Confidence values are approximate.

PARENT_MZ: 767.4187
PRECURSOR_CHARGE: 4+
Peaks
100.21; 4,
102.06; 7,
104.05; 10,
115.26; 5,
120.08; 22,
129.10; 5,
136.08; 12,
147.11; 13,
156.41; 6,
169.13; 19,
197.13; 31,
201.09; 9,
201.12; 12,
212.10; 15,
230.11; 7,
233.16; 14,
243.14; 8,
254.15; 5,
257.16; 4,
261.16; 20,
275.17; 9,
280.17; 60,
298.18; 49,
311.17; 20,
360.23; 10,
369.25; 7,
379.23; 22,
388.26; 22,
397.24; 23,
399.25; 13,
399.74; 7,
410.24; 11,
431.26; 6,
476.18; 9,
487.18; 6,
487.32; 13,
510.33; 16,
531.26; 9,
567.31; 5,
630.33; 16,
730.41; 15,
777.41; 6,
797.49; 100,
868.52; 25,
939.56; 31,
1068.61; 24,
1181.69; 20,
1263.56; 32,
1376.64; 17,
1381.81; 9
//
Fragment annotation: 102.06 E immonium, 104.05 M immonium, 120.08 F immonium, 129.10 y1-H2O, 147.11 y1, 169.13 int. PV-CO, 197.13 int. PV, 201.09 int. AE, 201.12 int. VT, 212.10 int. PN, 230.11 int. TQ, 243.14 int. IE, 257.16 y2-H2O, 275.17 y2, 280.17 int. PVT-H2O, 298.18 int. PVT, 311.17 int. PNV, 388.26 y3, 397.24 int. PVTV, 399.25 y7++, 410.24 int. PNVV, 487.32 y4, 510.33 int. PVTVI, 531.26 b5, 630.33 b6, 777.41 b7, 797.49 y7, 868.52 y8, 939.56 y9, 1068.61 y10, 1181.69 y11, 1263.56 b12, 1376.64 b13, 1381.81 y13
Shortlist:
1. IGMTQVFAENGDLIPVTVIEAAPNVVLQK, 0.99
PTMs: none; Calculated mass: 3065.6471 Da; Precursor error: -0.5 ppm; Explained intensity: 82%; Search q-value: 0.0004; Organism: Bacillus subtilis; Neutral mass: 3065.646 Da

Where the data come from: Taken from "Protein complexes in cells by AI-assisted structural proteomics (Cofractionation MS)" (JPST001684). The sample derives from Bacillus subtilis subsp. subtilis str. 168. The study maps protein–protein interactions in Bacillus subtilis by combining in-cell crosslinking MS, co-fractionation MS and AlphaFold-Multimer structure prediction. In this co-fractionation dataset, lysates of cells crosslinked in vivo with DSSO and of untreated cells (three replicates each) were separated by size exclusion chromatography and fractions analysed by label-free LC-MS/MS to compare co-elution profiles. Experimental condition: strain: 168. Proteins were proteolysed with trypsin. The instrument in this experiment was Q Exactive.